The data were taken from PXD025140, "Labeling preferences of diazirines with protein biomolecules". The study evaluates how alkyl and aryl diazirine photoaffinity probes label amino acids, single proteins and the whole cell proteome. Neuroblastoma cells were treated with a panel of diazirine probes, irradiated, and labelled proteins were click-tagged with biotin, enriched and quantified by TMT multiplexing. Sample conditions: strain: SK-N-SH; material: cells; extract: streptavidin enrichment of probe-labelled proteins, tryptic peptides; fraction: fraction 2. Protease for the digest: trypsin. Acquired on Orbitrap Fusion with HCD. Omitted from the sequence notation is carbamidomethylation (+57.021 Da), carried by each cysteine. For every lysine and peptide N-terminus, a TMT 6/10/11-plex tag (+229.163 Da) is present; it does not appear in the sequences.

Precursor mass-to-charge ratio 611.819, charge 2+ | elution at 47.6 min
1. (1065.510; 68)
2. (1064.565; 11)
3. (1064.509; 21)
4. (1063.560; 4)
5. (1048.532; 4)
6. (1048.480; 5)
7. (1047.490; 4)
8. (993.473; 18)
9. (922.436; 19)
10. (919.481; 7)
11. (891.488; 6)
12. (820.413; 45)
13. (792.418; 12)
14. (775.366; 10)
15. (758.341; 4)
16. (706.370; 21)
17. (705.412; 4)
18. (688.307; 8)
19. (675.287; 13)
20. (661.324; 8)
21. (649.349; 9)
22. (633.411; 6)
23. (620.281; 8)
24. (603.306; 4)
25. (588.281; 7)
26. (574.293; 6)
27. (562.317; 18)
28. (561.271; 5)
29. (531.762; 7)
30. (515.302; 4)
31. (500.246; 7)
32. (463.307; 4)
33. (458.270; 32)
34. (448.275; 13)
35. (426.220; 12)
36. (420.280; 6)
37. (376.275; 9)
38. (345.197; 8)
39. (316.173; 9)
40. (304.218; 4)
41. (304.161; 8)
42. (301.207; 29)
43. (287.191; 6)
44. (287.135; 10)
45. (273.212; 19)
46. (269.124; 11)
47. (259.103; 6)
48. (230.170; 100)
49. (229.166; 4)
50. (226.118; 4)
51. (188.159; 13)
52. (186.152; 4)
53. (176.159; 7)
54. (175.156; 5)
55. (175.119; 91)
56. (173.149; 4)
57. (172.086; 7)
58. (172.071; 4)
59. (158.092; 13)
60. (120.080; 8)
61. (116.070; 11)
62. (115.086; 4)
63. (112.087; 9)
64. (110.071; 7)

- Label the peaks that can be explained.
  175.12 -> y1 +R, 304.16 -> y2 +E, 574.29 -> y5 +GNV, 661.32 -> y6 +S, 775.37 -> y7 +N, 922.44 -> y8 +F, 301.21 -> b1 +A, 448.28 -> b2 +F, 562.32 -> b3 +N, 649.35 -> b4 +S, 706.37 -> b5 +G, 820.41 -> b6 +N, 919.48 -> b7 +V, 1048.53 -> b8 +E, 158.09 -> y1-NH3, 287.14 -> y2-NH3, 500.25 -> y4-NH3, 758.34 -> y7-NH3, 273.21 -> a1, 420.28 -> a2, 792.42 -> a6, 891.49 -> a7, 603.31 -> parent-NH3 2+, 172.07 -> GN internal, 259.10 -> NSG internal, 112.09 -> R-NH3 immonium, 120.08 -> F immonium, 230.17 -> whole tag

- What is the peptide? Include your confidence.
  AFNSGNVER
ID confidence: 99%

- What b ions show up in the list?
  b1, b2, b3, b4, b5, b6, b7 and b8.